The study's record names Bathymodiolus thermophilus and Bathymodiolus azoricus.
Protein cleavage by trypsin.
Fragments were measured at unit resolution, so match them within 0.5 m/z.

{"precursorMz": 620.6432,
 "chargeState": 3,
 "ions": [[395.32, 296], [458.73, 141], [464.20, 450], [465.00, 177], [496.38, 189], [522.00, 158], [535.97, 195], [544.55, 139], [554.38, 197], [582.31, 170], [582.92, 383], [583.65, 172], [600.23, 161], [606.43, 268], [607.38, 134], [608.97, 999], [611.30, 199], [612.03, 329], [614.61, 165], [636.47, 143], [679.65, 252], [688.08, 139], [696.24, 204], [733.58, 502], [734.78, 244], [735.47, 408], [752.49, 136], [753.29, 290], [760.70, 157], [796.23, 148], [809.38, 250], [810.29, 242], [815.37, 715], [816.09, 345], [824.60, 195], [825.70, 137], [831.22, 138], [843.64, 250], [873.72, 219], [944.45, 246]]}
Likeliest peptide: LVGFNQLTAYEQTGYR [90%]
Modifications: none
Monoisotopic mass: 1858.9214 Da
Matched intensity: 33%
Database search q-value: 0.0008
Measured neutral mass: 1858.908 Da
Stretches of unproven order: L1-V2, F4-T8, E11-Q12, G14-Y15
Ions assigned:
395.32  y3
464.20  b9-H2O²⁺
496.38  y4
554.38  b10²⁺
606.43  y5-H2O
607.38  y5-H2O iso1
733.58  b13²⁺
753.29  y6 or b14-H2O²⁺
796.23  y13²⁺
824.60  y14²⁺
843.64  b15²⁺
873.72  b8
944.45  b9